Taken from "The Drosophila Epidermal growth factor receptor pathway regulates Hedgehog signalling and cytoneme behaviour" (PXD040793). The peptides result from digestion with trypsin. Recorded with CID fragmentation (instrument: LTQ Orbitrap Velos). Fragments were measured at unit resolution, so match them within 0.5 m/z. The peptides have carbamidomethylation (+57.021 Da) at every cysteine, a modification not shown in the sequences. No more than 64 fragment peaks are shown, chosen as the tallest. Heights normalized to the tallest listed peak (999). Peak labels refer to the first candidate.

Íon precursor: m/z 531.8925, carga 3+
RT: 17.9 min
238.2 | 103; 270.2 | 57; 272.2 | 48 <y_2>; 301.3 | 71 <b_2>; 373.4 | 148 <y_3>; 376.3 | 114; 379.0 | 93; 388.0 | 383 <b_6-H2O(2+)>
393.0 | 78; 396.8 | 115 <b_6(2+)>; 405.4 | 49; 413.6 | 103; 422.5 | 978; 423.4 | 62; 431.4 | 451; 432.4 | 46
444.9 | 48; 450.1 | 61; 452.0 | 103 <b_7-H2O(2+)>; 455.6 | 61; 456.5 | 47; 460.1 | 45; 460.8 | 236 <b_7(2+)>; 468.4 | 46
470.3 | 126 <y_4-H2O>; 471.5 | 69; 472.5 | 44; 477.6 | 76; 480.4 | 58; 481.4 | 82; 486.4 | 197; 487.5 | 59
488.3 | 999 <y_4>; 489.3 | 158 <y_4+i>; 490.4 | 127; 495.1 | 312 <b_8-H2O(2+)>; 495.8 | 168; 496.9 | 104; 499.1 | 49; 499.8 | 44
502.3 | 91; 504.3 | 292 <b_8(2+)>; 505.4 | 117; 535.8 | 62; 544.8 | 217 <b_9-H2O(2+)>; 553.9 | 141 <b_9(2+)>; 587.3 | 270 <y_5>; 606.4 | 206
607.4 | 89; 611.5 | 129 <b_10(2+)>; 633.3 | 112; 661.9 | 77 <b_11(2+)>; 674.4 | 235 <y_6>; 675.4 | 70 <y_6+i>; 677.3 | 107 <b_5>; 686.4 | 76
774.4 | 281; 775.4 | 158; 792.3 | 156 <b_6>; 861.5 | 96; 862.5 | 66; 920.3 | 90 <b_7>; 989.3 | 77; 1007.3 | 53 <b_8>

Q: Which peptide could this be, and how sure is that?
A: YHECSDQSVDTPR - secure